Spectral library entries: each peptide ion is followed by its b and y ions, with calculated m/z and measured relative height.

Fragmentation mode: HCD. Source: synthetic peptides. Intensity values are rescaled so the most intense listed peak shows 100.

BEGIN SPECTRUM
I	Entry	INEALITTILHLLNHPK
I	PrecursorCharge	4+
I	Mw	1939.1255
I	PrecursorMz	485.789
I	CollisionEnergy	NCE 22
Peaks
643.8826; 100 [y11++]
593.3588; 41 [y10++]
541.2980; 32 [b5+]
428.2140; 20 [b4+]
429.5908; 17 [y11+++]
486.2929; 16 [y8++]
700.4246; 13 [y12++]
542.8349; 11 [y9++]
654.3821; 7 [b6+]
228.1343; 4 [b2+]
467.2855; 4 [y12+++]
244.1656; 3 [y2+]
357.1768; 3 [b3+]
395.9083; 3 [y10+++]
429.7509; 2 [y7++]
721.4355; 2 [y6+]
756.9667; 2 [y13++]
792.4852; 2 [y14++]
495.2674; 1 [y4+]
608.3515; 1 [y5+]
END SPECTRUM

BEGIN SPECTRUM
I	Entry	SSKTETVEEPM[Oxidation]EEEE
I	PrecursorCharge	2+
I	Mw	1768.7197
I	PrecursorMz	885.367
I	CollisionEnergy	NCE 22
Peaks
779.2764; 100 [y6+]
991.4578; 63 [b9+]
733.3727; 41 [b7+]
811.8405; 33 [b14++]
862.4153; 32 [b8+]
908.3190; 25 [y7+]
1037.3616; 24 [y8+]
747.3192; 17 [b13++]
277.1030; 13 [y2+]
634.3043; 13 [b6+]
533.2566; 12 [b5+]
1136.4299; 7 [y9+]
1493.6312; 7 [b13+]
406.1456; 6 [y3+]
1235.5460; 6 [b11+]
1364.5886; 6 [b12+]
148.0604; 5 [y1+]
535.1882; 5 [y4+]
682.7979; 5 [b12++]
798.3351; 5 [y13++]
303.1663; 4 [b3+]
404.2140; 4 [b4+]
1237.4777; 4 [y10+]
618.2767; 2 [b11++]
682.2236; 2 [y5+]
1088.5106; 2 [b10+]
END SPECTRUM

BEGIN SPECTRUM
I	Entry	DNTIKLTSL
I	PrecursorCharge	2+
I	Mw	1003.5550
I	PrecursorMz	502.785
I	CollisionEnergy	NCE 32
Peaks
219.1339; 100 [y2+]
132.1019; 93 [y1+]
230.0771; 61 [b2+]
561.3607; 59 [y5+]
674.4447; 37 [y6+]
331.1248; 33 [b3+]
775.4924; 24 [y7+]
685.3879; 15 [b6+]
786.4356; 13 [b7+]
444.2089; 11 [b4+]
873.4677; 8 [b8+]
320.1816; 7 [y3+]
433.2657; 5 [y4+]
END SPECTRUM